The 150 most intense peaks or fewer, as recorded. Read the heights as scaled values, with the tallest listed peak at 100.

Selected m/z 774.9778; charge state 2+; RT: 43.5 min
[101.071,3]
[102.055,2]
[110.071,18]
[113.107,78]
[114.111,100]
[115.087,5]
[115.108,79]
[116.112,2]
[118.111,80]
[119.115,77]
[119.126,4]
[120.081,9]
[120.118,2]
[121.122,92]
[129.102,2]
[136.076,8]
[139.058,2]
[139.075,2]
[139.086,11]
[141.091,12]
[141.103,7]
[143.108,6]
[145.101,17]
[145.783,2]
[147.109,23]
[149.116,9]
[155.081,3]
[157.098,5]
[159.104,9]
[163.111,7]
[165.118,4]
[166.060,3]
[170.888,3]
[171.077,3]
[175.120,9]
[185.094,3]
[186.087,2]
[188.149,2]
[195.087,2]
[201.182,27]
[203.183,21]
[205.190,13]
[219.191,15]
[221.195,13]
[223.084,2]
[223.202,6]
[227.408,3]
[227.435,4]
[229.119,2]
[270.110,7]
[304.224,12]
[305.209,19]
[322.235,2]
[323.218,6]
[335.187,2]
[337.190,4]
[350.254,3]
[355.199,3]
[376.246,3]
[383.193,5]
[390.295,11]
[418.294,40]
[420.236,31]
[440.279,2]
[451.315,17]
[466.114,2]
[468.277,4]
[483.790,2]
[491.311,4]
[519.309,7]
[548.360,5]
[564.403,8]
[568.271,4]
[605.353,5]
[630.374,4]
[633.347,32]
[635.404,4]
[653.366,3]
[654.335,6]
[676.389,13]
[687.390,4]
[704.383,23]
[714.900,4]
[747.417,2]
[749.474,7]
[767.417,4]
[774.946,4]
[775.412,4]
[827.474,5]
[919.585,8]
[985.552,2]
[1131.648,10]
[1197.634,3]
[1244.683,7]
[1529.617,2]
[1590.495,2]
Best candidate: (+304.21)-LPDGIGQLK(+304.21), 0.98
Formula: C56[13C]14H121N17[15N]2O19
Theoretical neutral mass: 1547.9497 Da
Explained intensity: 55%
Backbone bonds with an ion: 6 of 8
Measured neutral mass: 1547.941 Da
Order not fixed by the main ion series: P2-D3, G6-Q7
Peak labels: 101.071: imm(Q), 113.107: reporter, 114.111: reporter, 115.108: reporter, 116.112: reporter, 118.111: reporter, 119.115: reporter, 120.118: reporter, 121.122: reporter, 305.209: whole tag, 390.295: a1, 418.294: b1, 451.315: y1, 564.403: y2, 630.374: b3, 687.390: b4, 749.474: y4, 919.585: y6, 985.552: b7, 1131.648: y8

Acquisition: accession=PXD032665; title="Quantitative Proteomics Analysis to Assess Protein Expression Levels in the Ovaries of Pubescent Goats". organism=Capra hircus. Recorded for this sample: strain: Anhui white goat; material: ovary; itraq mix: prepubertal and pubertal ovaries. Digestion was done with trypsin. Acquisition instrument: Q Exactive HF.